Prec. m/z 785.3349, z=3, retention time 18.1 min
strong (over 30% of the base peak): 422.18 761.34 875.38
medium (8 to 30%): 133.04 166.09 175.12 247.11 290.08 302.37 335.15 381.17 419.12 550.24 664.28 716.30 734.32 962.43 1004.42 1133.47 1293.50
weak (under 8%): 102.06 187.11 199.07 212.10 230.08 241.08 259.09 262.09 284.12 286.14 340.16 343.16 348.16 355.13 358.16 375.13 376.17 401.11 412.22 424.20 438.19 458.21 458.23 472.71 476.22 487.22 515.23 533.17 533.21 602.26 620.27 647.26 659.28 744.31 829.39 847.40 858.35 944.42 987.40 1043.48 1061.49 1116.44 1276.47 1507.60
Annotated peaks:
| m/z | ion |
|---|---|
| 175.12 | y(1) |
| 335.15 | y(2) |
| 422.18 | y(3) |
| 550.24 | y(4) |
| 664.28 | y(5) |
| 761.34 | y(6) |
| 381.17 | y(6)++ |
| 875.38 | y(7) |
| 438.19 | y(7)++ |
| 1004.42 | y(8) |
| 1133.47 | y(9) |
| 1293.50 | y(10) |
| 647.26 | y(10)++ |
| 1507.60 | y(12) |
| 247.11 | b(2) |
| 348.16 | b(3) |
| 476.22 | b(5) |
| 620.27 | b(7) |
| 734.32 | b(9) |
| 847.40 | b(10) |
| 962.43 | b(11) |
| 1061.49 | b(12) |
| 533.21 | y(4)-NH3 |
| 744.31 | y(6)-NH3 |
| 858.35 | y(7)-NH3 |
| 987.40 | y(8)-NH3 |
| 1116.44 | y(9)-NH3 |
| 1276.47 | y(10)-NH3 |
| 412.22 | b(5)-CH4SO |
| 458.21 | b(5)-H2O |
| 515.23 | b(6)-H2O |
| 602.26 | b(7)-H2O |
| 659.28 | b(8)-H2O |
| 716.30 | b(9)-H2O |
| 829.39 | b(10)-H2O |
| 944.42 | b(11)-H2O |
| 1043.48 | b(12)-H2O |
| 212.10 | int(NP) |
| 241.08 | int(EE-H2O) |
| 259.09 | int(EE) |
| 262.09 | int(C(+57.02)E-CO) |
| 286.14 | int(GID) |
| 290.08 | int(C(+57.02)E) |
| 340.16 | int(PNQ) |
| 343.16 | int(GGID) |
| 375.13 | int(DVC(+57.02)) |
| 401.11 | int(C(+57.02)EE-H2O) |
| 419.12 | int(C(+57.02)EE) |
| 533.17 | int(C(+57.02)EEN) |
| 102.06 | immonium E |
| 133.04 | immonium C(cam) |
Proposed peptides:
1. VM(+15.99)TGAGSGGIDVC(+57.02)EENPNQSC(+57.02)R [99%]
Molecular formula: C90H148N30O38S3
Calculated mass: 2352.9733 Da
Error: +4.1 ppm
Protein match: Enhanced entry protein EnhA (C3928_04245, A0A0C9NYS4)
Protein's organism: Legionella pneumophila
Neutral mass: 2352.983 Da

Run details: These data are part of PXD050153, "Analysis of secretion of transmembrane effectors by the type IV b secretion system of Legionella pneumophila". The sample comes from Legionella pneumophila. Sucrose gradient membrane fractionation into 12 fractions, optional 8 M urea extraction, SDS-PAGE, in-gel trypsin/chymotrypsin digestion; Easy-nLC 1200 reversed phase 57 or 87 min gradient, Q Exactive HF data-dependent HCD. The proteins underwent trypsin digestion. Acquired with HCD fragmentation.